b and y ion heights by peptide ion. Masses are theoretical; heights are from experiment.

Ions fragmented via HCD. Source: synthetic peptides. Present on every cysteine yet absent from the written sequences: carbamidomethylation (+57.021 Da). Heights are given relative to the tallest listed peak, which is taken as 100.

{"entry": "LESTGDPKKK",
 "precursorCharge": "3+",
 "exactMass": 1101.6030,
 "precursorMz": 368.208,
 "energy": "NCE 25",
 "moz": [147.113,243.134,250.681,275.208,387.229,403.303,430.745,495.267,500.355,672.404],
 "y": [99,32,100,12,12,14,71,30,35,20],
 "ann": ["y1","b2","y4++","y2","y7++","y3","y8++","y9++","y4","y6"]}

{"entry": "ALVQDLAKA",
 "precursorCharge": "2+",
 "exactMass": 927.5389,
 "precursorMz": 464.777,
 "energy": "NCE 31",
 "moz": [185.128,218.150,284.197,289.187,323.182,372.716,402.271,412.255,420.253,429.258,517.298,527.282,640.366,645.357,744.425,857.509],
 "y": [100,37,10,23,4,11,20,2,1,2,47,17,2,61,87,5],
 "ann": ["b2","y2","b3","y3","y6++","y7++","y4","b4","b8++","y8++","y5","b5","b6","y6","y7","y8"]}

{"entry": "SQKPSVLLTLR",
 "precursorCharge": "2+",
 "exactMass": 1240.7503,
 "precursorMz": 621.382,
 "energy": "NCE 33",
 "moz": [175.119,216.098,288.203,344.193,389.251,441.246,449.790,502.335,513.837,615.419,714.487,801.519,898.572,1026.667],
 "y": [5,17,1,1,1,1,3,2,13,4,3,6,100,9],
 "ann": ["y1","b2","y2","b3","y3","b4","y8++","y4","y9++","y5","y6","y7","y8","y9"]}

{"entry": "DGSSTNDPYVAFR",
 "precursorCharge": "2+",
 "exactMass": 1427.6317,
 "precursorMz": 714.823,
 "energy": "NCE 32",
 "moz": [173.056,175.119,260.088,322.187,347.120,376.708,393.224,434.222,448.167,491.243,492.293,541.767,562.210,585.283,655.356,677.237,752.409,867.436,937.353,981.479,1036.422,1082.526,1107.459,1169.559,1256.591],
 "y": [9,8,9,10,1,4,29,1,1,1,9,1,1,1,6,2,100,15,1,17,1,12,1,7,1],
 "ann": ["b2","y1","b3","y2","b4","y6++","y3","y7++","b5","y8++","y4","y9++","b6","y10++","y5","b7","y6","y7","b9","y8","b10","y9","b11","y10","y11"]}

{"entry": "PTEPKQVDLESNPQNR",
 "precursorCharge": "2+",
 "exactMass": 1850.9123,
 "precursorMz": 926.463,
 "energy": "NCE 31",
 "moz": [175.119,199.108,289.162,328.150,425.203,514.273,553.298,628.316,714.365,715.348,762.892,780.425,827.413,844.391,877.937,895.452,957.475,1072.502,1171.570,1299.629,1427.724,1524.776],
 "y": [3,8,2,16,2,27,8,10,9,23,100,13,10,21,7,9,39,51,46,32,2,19],
 "ann": ["y1","b2","y2","b3","b4","y4","b5","y5","y12++","y6","y13++","b7","y14++","y7","y15++","b8","y8","y9","y10","y11","y12","y13"]}

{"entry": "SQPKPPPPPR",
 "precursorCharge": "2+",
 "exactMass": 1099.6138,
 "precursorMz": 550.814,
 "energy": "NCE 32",
 "moz": [175.119,216.098,272.172,282.169,313.151,330.695,369.224,394.742,443.269,466.277,538.298,563.330,660.383,788.478,885.531],
 "y": [3,21,1,3,1,72,2,3,16,7,2,10,100,4,32],
 "ann": ["y1","b2","y2","y5++","b3","y6++","y3","y7++","y8++","y4","b5","y5","y6","y7","y8"]}

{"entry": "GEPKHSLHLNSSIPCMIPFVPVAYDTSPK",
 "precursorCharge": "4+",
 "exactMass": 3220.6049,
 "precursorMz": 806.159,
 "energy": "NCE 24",
 "moz": [147.113,244.166,432.245,489.251,538.785,553.275,596.956,634.650,660.845,667.001,700.868,710.336,749.047,749.394,781.373,829.409,880.441,894.930,911.449,937.472,951.472,964.479,967.991,977.494,999.537,1011.507,1055.023,1073.532,1076.562,1123.066,1223.631,1320.683,1400.728],
 "y": [2,3,5,26,4,4,4,10,41,6,48,4,3,13,12,72,4,95,3,6,100,3,3,96,3,5,4,9,11,14,3,89,13],
 "ann": ["y1","y2","y4","y9++","y10++","b15+++","b16+++","b17+++","y12++","b18+++","b13++","y6","b20+++","b7","y7","b15++","y8","b16++","y16++","y25+++","b17++","b26+++","y17++","y9","b9","y18++","y19++","b19++","y10","b20++","y11","y12","b13"]}

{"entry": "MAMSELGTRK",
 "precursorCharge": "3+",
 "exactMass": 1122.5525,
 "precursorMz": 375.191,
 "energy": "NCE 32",
 "moz": [147.113,203.085,231.145,287.687,303.214,334.125,352.208,395.725,404.262,421.157,461.283,496.763,574.367,703.410,790.442,921.482],
 "y": [10,34,4,11,4,2,3,21,11,1,100,6,63,24,81,3],
 "ann": ["y1","b2","y4++","y5++","y2","b3","y6++","y7++","y3","b4","y4","y9++","y5","y6","y7","y8"]}

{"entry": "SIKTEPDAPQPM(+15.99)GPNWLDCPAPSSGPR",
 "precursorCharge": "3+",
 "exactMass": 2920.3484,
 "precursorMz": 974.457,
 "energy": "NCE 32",
 "moz": [175.119,201.123,272.172,300.659,329.193,384.704,416.225,430.266,464.719,503.257,559.309,600.310,656.361,671.347,768.400,771.388,777.362,790.375,805.873,842.425,883.414,927.917,928.431,939.478,1040.472,1043.458,1067.537,1156.542,1182.031,1311.625,1342.621,1368.646,1456.664,1553.717,1579.742,1610.738,1854.826],
 "y": [3,2,5,3,4,5,5,6,4,4,20,52,1,10,84,6,5,2,6,23,3,48,100,3,6,72,29,37,2,4,15,2,3,7,2,12,3],
 "ann": ["y1","b2","y2","y6++","y3","y8++","y4","b4","y9++","y5","b5","y6","b6","y7","y8","b7","y14++","b15++","y15++","b8","b16++","y17++","y9","b9","y19++","y10","b10","y11","y22++","b12","y12","b13","y13","y14","b15","y15","y17"]}

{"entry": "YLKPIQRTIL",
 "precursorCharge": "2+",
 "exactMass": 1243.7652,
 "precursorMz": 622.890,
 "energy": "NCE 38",
 "moz": [132.102,245.186,277.155,420.769,450.277,484.816,502.335,630.393,743.477,840.530,968.625,1081.709],
 "y": [1,1,2,3,1,4,2,7,7,100,14,1],
 "ann": ["y1","y2","b2","y7++","b7++","y8++","y4","y5","y6","y7","y8","y9"]}

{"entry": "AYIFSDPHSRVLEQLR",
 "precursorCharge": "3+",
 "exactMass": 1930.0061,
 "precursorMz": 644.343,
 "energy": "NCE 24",
 "moz": [175.119,235.108,348.192,416.262,495.260,500.799,545.304,582.292,617.854,675.368,697.319,718.884,792.418,822.412,848.960,930.492],
 "y": [3,29,13,1,3,1,1,1,38,7,1,42,100,3,59,2],
 "ann": ["y1","b2","b3","y3","b4","y8++","y4","b5","y10++","y11++","b6","y12++","y13++","b14++","y14++","y15++"]}

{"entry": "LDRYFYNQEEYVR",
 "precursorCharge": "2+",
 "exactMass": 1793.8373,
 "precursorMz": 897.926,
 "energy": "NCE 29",
 "moz": [175.119,229.118,274.187,385.219,437.251,548.283,566.293,615.283,679.804,695.336,695.351,761.336,783.870,823.394,841.384,858.414,937.437,972.457,1100.501,1100.516,1229.559,1247.569,1358.601,1410.632,1521.664,1620.733],
 "y": [22,2,3,13,17,3,12,3,5,7,7,1,100,5,4,10,9,4,14,14,9,9,13,12,5,8],
 "ann": ["y1","b2","y2","b3","y3","b4","y4","b9++","b10++","y5","b5","b11++","y11++","y6","y12++","b6","y7","b7","y8","b8","b9","y9","b10","y10","b11","b12"]}

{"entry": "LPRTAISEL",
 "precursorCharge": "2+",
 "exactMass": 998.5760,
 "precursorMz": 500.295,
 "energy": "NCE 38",
 "moz": [132.102,211.144,261.145,270.169,348.177,367.245,370.227,468.293,539.330,652.414,739.446,789.446,868.489,886.499],
 "y": [89,3,2,3,3,13,1,9,100,73,57,7,78,33],
 "ann": ["y1","b2","y2","b5++","y3","b3","b7++","b4","b5","b6","b7","y7","b8","y8"]}